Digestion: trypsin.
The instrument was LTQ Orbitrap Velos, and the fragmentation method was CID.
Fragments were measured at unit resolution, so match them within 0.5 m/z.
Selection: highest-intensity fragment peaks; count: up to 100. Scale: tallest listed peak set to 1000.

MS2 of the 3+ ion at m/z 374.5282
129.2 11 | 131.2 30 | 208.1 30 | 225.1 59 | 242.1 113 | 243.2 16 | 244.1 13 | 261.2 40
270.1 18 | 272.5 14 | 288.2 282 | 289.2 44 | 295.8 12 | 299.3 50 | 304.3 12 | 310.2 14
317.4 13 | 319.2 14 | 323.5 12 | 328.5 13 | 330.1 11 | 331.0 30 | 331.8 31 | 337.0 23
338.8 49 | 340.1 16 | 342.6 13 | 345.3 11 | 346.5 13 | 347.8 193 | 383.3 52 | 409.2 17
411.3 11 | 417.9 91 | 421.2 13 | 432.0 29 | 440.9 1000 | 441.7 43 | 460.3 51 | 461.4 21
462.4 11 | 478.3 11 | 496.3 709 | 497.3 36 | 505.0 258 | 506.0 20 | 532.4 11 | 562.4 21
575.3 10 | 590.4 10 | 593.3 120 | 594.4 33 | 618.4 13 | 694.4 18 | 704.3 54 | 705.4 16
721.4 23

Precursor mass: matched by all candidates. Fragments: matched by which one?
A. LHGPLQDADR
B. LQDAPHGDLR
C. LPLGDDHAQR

The answer is B, LQDAPHGDLR.

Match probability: 99%
Ion assignments: 440.9 is y8(2+), 288.2 is y2, 505.0 is y9(2+), 347.8 is y6(2+), 242.1 is b2, 417.9 is b8(2+), 225.1 is b2-17, 383.3 is y7(2+), 460.3 is y4, 299.3 is y5(2+), 331.8 is b6(2+), 461.4 is y4 iso1